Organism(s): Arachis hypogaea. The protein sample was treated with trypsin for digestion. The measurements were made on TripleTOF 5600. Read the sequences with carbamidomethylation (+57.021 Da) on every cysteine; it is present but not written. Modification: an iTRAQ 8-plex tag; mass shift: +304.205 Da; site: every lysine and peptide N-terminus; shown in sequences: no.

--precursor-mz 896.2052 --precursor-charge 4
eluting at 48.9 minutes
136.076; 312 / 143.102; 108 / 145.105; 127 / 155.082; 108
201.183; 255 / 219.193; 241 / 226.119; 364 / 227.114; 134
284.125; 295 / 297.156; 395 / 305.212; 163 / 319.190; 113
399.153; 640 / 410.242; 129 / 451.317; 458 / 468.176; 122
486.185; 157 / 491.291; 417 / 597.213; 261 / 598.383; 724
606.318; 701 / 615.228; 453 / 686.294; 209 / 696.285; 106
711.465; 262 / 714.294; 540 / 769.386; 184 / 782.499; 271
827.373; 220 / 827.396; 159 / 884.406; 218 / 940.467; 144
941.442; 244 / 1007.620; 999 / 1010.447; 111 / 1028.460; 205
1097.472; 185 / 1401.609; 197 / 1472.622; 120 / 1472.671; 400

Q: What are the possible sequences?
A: WN[Deamidated]YDGSSTGQAPGEDSEVILYPQAIFK
Match confidence: confident

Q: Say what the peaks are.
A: 136.076 -> imm(Y) | 155.082 -> int(PG) | 226.119 -> int(PQ) | 284.125 -> int(PGE) | 297.156 -> int(QAP) | 305.212 -> intact tag | 399.153 -> int(PGED) | 451.317 -> y1 | 486.185 -> int(PGEDS) | 491.291 -> b1 | 598.383 -> y2 | 606.318 -> b2 | 615.228 -> int(PGEDSE) | 711.465 -> y3 | 769.386 -> b3 | 782.499 -> y4 | 884.406 -> b4 | 941.442 -> b5 | 1007.620 -> y6 | 1010.447 -> b6-H2O | 1028.460 -> b6 | 1097.472 -> b7-H2O | 1401.609 -> b10 | 1472.671 -> b11